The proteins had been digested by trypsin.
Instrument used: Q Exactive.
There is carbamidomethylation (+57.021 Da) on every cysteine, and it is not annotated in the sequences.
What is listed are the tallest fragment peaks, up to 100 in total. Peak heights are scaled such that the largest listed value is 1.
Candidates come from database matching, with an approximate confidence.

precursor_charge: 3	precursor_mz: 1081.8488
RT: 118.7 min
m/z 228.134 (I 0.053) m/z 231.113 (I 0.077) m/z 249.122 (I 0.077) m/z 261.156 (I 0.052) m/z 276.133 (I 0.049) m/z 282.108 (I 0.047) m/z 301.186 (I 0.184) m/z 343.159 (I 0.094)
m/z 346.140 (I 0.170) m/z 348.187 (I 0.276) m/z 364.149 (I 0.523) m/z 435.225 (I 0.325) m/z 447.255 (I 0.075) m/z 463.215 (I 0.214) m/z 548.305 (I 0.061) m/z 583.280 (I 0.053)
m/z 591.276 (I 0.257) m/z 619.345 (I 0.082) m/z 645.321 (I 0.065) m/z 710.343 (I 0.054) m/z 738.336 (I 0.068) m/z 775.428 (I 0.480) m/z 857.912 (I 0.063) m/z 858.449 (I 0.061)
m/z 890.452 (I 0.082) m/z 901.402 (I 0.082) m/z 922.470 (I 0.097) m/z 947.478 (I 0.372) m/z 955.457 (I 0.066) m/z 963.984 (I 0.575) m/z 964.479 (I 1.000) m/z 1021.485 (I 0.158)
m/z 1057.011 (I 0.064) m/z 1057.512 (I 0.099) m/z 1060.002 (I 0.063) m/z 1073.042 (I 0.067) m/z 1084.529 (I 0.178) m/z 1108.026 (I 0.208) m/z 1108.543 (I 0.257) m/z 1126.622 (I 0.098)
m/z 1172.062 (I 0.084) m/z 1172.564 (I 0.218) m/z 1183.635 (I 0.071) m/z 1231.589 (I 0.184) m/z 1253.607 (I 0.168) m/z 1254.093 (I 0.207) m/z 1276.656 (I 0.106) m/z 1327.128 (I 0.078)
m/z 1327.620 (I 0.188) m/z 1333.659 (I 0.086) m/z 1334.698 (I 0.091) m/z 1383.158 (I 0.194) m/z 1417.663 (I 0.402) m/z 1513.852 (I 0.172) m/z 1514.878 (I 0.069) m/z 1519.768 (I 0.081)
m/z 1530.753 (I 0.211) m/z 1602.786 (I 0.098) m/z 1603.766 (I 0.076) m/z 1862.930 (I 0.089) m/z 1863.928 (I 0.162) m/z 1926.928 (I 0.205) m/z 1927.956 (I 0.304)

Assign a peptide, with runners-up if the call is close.
FTDVQFYETADPDLAIGEFHGDGVATVSGGK 0.90

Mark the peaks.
{"228.134": "internal VQ", "231.113": "b2-18", "249.122": "b2", "261.156": "y3", "276.133": "internal QF", "343.159": "internal DVQ", "346.140": "b3-18", "348.187": "y4", "364.149": "b3", "435.225": "a4", "447.255": "y5", "463.215": "b4", "548.305": "y6", "591.276": "b5", "619.345": "y7", "738.336": "b6", "775.428": "y9", "890.452": "y10", "901.402": "b7", "947.478": "y11", "955.457": "y20-17^2", "963.984": "y20^2", "964.479": "y20^2 13C", "1021.485": "y21^2", "1057.011": "y22^2", "1057.512": "y22^2 13C", "1084.529": "y12", "1172.062": "y24^2", "1172.564": "y24^2 13C", "1231.589": "y13", "1253.607": "y25^2", "1327.128": "y26^2", "1327.620": "y26^2 13C", "1417.663": "y15", "1530.753": "y16", "1926.928": "y20"}